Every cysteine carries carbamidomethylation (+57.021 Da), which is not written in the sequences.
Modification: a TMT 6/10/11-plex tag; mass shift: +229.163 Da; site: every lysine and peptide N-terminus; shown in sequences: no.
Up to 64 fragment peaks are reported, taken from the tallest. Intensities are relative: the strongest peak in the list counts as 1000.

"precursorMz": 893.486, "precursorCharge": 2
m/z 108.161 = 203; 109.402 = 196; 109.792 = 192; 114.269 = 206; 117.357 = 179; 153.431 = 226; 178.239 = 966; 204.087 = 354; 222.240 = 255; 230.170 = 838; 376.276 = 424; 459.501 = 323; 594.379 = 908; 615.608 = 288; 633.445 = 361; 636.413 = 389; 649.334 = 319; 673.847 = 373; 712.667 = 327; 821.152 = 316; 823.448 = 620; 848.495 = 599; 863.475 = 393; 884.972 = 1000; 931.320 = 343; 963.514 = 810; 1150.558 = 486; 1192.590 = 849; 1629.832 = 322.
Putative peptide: RLHPDDNDFAK
Confidence: confident
Modifications: only the fixed ones
Chemical formula: C73[13C]8H126N20[15N]2O23
Bonds covered: 5 of 10
Protein match: Lipocalin/cytosolic fatty-acid binding domain-containing protein (LOC109496317, A0ABI7VUI2)
Organism: Felis catus
Residues whose order the peaks leave open: R1-H3, P4-D5, N7-D8, F9-A10
Assigned peaks: y1 = 376.276 | y3 = 594.379 | y5 = 823.448 | y8 = 1150.558 | b3 = 636.413 | b5 = 848.495 | b6 = 963.514 | b8 = 1192.590 | precursor-NH3 2+ = 884.972 | tag ion = 230.170

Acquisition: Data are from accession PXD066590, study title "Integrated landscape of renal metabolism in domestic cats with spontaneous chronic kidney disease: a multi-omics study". Taxon: Felis catus. Sample conditions: material: kidney cortex. Peptides were generated by digestion with trypsin. The peptides were measured on Orbitrap Fusion Lumos.